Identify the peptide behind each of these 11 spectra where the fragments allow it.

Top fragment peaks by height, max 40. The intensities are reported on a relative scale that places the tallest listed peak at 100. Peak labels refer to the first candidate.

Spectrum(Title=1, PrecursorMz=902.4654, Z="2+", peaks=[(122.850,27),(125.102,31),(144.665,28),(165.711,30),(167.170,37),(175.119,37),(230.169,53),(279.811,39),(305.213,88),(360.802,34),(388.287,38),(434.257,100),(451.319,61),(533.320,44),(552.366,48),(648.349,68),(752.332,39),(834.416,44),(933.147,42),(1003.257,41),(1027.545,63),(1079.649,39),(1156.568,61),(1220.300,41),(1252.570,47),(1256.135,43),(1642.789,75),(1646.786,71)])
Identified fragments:
- y1, 451.32
- y2, 552.37
- y6, 1027.55
- y7, 1156.57
- b1, 434.26
- b2, 533.32
- b3, 648.35
- b5, 834.42
- b8, 1252.57
- tag ion, 305.21
Hits: {"(tmtpro)-EVDEGAW(diox)ETK(tmtpro)": 0.85}

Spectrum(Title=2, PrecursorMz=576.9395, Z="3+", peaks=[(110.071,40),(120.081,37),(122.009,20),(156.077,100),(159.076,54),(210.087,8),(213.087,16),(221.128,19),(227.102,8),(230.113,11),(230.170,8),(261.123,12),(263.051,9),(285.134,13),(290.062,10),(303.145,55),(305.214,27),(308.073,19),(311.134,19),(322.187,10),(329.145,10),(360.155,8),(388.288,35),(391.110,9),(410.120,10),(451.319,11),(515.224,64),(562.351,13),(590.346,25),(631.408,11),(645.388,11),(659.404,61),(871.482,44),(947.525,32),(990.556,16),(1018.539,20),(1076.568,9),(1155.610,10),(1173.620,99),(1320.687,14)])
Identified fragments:
- y1, 156.08
- y2, 303.15
- y4, 515.22
- y5, 947.53
- y6, 1076.57
- y7, 1173.62
- y8, 1320.69
- b2, 159.08
- b3, 308.07
- y2-H2O, 285.13
- y7-H2O, 1155.61
- b3-H2O, 290.06
- b4-H2O, 391.11
- int. PD, 213.09
- int. PE, 227.10
- int. PDF, 360.16
- int. EK[+304.2071], 562.35
- int. K[+304.2071]PD, 645.39
- int. PEK[+304.2071], 659.40
- int. PEK[+304.2071]PD, 871.48
- imm H, 110.07
- imm F, 120.08
- tag ion, 305.21
Hits: {"TGC[+45.9877]TFPEK[+304.2071]PDFH": 0.90}

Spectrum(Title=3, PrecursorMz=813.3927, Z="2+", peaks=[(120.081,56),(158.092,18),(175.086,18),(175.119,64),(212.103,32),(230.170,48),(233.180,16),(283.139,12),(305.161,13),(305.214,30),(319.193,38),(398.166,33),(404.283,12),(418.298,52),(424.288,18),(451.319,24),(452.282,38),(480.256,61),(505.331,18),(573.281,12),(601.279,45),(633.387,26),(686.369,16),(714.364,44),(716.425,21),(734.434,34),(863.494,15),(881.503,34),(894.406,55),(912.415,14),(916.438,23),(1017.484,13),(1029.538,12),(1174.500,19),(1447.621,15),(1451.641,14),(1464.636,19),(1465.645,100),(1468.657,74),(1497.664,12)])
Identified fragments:
- y1, 175.12
- y4, 480.26
- y7, 912.42
- y9, 1174.50
- b1, 452.28
- b2, 601.28
- b3, 714.36
- b4, 916.44
- b5, 1017.48
- y1-NH3, 158.09
- y2-NH3, 305.16
- y7-H2O, 894.41
- a1, 424.29
- a2, 573.28
- a3, 686.37
- imm F, 120.08
- tag ion, 305.21
Hits: {"[+304.2071]-FC[+45.9877]IW[+15.9949]TESAFR": 0.40}

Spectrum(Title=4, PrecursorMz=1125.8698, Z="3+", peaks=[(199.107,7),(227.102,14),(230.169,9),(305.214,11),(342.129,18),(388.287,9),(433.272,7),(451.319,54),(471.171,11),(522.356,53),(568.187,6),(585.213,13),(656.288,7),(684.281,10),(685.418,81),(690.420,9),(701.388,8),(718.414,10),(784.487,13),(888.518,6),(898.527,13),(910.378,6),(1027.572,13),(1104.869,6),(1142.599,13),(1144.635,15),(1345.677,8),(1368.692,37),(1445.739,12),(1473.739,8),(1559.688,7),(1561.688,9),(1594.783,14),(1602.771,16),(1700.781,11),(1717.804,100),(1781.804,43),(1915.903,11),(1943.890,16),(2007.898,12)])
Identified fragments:
- y1, 451.32
- y2, 522.36
- y3, 685.42
- y4, 784.49
- y5, 898.53
- y6, 1027.57
- y7, 1142.60
- y9, 1368.69
- y11, 1594.78
- b1, 433.27
- b3, 718.41
- b11, 1781.80
- b13, 2007.90
- b3-NH3, 701.39
- b8-CH4SO, 1345.68
- b9-CH4SO, 1473.74
- b10-CH4SO, 1602.77
- b11-CH4SO, 1717.80
- b13-CH4SO, 1943.89
- a3, 690.42
- int. PT, 199.11
- int. EP, 227.10
- int. EDP, 342.13
- int. EDPE, 471.17
- int. PEDEN, 585.21
- int. PEDENV, 684.28
- tag ion, 305.21
Hits: {"(tmtpro)-QREPTM(ox)QW(diox)QEDPEPEDENVYAK(tmtpro)": 0.70, "(tmtpro)-QREP(ox)TMQW(diox)QEDPEPEDENVYAK(tmtpro)": 0.10}
The fragments leave the site open.

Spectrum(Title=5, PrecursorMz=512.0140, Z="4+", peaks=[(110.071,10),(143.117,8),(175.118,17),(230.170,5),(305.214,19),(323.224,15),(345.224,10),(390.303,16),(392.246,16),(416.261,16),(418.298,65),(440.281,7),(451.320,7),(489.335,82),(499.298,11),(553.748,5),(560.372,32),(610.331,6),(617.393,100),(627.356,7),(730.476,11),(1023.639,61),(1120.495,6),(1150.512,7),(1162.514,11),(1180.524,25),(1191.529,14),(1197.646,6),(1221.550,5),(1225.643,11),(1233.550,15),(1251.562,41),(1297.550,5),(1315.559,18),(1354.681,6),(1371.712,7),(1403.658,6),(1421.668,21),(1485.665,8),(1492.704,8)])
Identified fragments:
- y1, 175.12
- y3, 345.22
- y4, 416.26
- y12, 1315.56
- y14, 1485.67
- b1, 418.30
- b2, 489.34
- b3, 560.37
- b4, 617.39
- b5, 730.48
- b11, 1354.68
- y5-CH4SO, 499.30
- y6-CH4SO, 627.36
- y11-CH4SO, 1180.52
- y12-CH4SO, 1251.56
- y12-H2O, 1297.55
- y14-CH4SO, 1421.67
- y15-CH4SO, 1492.70
- a1, 390.30
- tag ion, 305.21
Hits: {"(tmtpro)-LAAGLAGSLEEQM(ox)AGLR with a calcium ion in place of two protons (+37.947 Da); the site is not settled": 0.90}

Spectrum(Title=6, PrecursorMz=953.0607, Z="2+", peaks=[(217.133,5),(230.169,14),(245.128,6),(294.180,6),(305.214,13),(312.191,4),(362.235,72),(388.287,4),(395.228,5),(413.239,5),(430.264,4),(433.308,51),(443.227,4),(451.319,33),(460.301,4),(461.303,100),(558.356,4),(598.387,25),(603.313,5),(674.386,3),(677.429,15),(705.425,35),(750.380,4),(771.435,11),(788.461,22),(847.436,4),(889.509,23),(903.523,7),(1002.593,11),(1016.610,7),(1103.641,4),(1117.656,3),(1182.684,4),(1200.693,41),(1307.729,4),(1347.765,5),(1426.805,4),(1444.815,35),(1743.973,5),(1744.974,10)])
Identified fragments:
- y1, 451.32
- y2, 598.39
- y3, 788.46
- y4, 889.51
- y5, 1002.59
- y6, 1103.64
- y7, 1200.69
- y8, 1347.77
- y8++, 674.39
- y9, 1444.82
- b1, 362.24
- b2, 461.30
- b3, 558.36
- b4, 705.43
- b6, 903.52
- b7, 1016.61
- b8, 1117.66
- b9, 1307.73
- y3-NH3, 771.44
- y7-H2O, 1182.68
- y9-H2O, 1426.81
- a2, 433.31
- a4, 677.43
- int. PF-CO, 217.13
- int. PF, 245.13
- int. PTL-H2O, 294.18
- int. PTL, 312.19
- int. PTLT, 413.24
- int. PFPT, 443.23
- int. PTLTW(kyn), 603.31
- int. PTLTW(kyn)F, 750.38
- tag ion, 305.21
Hits: {"(tmtpro)-GVPFPTLTW(kyn)FK(tmtpro)": 0.90}

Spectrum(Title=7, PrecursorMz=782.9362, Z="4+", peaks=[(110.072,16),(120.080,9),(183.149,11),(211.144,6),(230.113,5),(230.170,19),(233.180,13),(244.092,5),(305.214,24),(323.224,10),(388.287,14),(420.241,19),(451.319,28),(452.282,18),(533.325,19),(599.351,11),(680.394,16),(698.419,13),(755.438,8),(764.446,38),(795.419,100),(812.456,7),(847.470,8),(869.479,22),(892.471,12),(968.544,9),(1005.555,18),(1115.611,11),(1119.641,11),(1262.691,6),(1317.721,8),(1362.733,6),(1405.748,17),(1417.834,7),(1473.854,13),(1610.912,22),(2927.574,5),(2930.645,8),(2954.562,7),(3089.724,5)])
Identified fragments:
- y1, 451.32
- y4, 764.45
- y8, 1473.85
- y9, 1610.91
- b1, 420.24
- b2, 533.33
- b3, 680.39
- b4, 795.42
- b5, 892.47
- b6, 1005.56
- int. PI-CO, 183.15
- int. PI, 211.14
- imm H, 110.07
- imm F, 120.08
- tag ion, 305.21
Hits: {"(tmtpro)-DLFDPIIQ(deam)DRHGGYK(tmtpro)PTDK(tmtpro)": 0.85, "(tmtpro)-DLFDPIIQDRHGGYK(tmtpro)PTDK(tmtpro) with an M+1 precursor": 0.05}
The extra dalton could be deamidation or an isotope peak.

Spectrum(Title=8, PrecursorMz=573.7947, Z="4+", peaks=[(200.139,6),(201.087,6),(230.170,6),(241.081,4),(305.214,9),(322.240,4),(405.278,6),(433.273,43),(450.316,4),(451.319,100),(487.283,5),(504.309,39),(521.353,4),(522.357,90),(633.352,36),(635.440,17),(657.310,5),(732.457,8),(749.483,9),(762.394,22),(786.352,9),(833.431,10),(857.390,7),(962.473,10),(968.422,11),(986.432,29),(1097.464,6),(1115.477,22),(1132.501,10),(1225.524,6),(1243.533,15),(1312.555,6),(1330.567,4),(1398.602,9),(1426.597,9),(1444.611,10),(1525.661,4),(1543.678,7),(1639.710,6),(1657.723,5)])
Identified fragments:
- y1, 451.32
- y2, 522.36
- y3, 635.44
- y4, 749.48
- b1, 433.27
- b2, 504.31
- b3, 633.35
- b4, 762.39
- b5, 833.43
- b6, 986.43
- b7, 1115.48
- b8, 1243.53
- b9, 1330.57
- b10, 1444.61
- b11, 1543.68
- b12, 1657.72
- y4-NH3, 732.46
- b2-NH3, 487.28
- b6-H2O, 968.42
- b7-H2O, 1097.46
- b8-H2O, 1225.52
- b9-H2O, 1312.56
- b10-H2O, 1426.60
- b11-H2O, 1525.66
- b12-H2O, 1639.71
- a1, 405.28
- int. AE, 201.09
- tag ion, 305.21
Hits: {"(tmtpro)-QAEEAEEQSNVNLAK(tmtpro) with an aluminium ion in place of three protons (+23.958 Da) (unlocalised)": 0.90}

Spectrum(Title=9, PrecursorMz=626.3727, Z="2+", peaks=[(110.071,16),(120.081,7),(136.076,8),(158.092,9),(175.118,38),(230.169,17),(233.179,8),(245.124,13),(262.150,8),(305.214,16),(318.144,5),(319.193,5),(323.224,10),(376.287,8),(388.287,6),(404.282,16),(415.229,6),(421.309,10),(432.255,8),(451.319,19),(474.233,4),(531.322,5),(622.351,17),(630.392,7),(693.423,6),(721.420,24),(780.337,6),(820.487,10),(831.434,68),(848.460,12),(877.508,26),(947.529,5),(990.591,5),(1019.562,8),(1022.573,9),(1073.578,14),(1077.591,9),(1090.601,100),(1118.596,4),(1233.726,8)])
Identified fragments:
- y1, 175.12
- y2, 262.15
- y4, 432.26
- y5, 531.32
- y6, 630.39
- y7, 848.46
- b1, 404.28
- b2, 622.35
- b3, 721.42
- b4, 820.49
- b5, 877.51
- b6, 990.59
- y1-NH3, 158.09
- y2-NH3, 245.12
- y4-NH3, 415.23
- y7-NH3, 831.43
- a1, 376.29
- a3, 693.42
- int. W(diox)V, 318.14
- int. W(diox)VVG, 474.23
- tag ion, 305.21
Hits: {"(tmtpro)-VW(diox)VVGLSR": 0.90}

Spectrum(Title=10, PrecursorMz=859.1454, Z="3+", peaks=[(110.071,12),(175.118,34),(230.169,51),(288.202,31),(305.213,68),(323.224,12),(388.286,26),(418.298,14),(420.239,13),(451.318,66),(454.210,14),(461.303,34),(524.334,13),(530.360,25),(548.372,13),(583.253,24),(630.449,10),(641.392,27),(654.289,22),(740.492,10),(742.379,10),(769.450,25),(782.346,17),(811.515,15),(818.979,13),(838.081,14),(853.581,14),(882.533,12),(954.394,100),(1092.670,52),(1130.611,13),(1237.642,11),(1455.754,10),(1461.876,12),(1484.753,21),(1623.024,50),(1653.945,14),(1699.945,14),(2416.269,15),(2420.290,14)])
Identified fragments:
- y1, 451.32
- y2, 641.39
- y3, 769.45
- y4, 882.53
- y6, 1092.67
- y8++, 811.52
- b1, 454.21
- b2, 583.25
- b3, 654.29
- b4, 782.35
- b6, 954.39
- b8++, 742.38
- int. PK[+304.2071]PL, 740.49
- int. PK[+304.2071]PLI, 853.58
- tag ion, 305.21
Hits: {"[+304.2071]-C[+45.9877]EAQGDPK[+304.2071]PLIQW[+3.9949]K[+304.2071]": 0.40}

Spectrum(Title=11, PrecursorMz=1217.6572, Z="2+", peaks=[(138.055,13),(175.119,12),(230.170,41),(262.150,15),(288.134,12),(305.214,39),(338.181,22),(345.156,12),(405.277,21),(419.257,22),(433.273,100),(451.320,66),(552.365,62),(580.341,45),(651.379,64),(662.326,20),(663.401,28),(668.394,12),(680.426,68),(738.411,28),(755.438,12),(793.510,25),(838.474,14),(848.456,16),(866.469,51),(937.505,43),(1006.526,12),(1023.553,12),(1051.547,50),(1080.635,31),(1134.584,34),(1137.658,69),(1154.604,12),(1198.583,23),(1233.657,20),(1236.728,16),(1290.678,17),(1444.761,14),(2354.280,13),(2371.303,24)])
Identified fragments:
- y1, 451.32
- y2, 552.37
- y3, 680.43
- y4, 793.51
- y6, 1080.64
- y7, 1137.66
- y8, 1236.73
- b1, 433.27
- b2, 580.34
- b3, 651.38
- b4, 738.41
- b5, 866.47
- b6, 937.51
- b7, 1051.55
- b8, 1198.58
- y3-NH3, 663.40
- b5-H2O, 848.46
- b8-CH4SO, 1134.58
- b9-CH4SO, 1233.66
- b10-CH4SO, 1290.68
- a1, 405.28
- a5, 838.47
- a7, 1023.55
- int. PW(kyn), 288.13
- int. GPW(kyn), 345.16
- tag ion, 305.21
Hits: {"(tmtpro)-QFASQANM(ox)VGPW(kyn)IQTK(tmtpro)": 0.90}

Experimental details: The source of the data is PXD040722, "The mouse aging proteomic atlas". Source species: Mus musculus. Digestion enzyme: trypsin. The instrument was Orbitrap Fusion Lumos.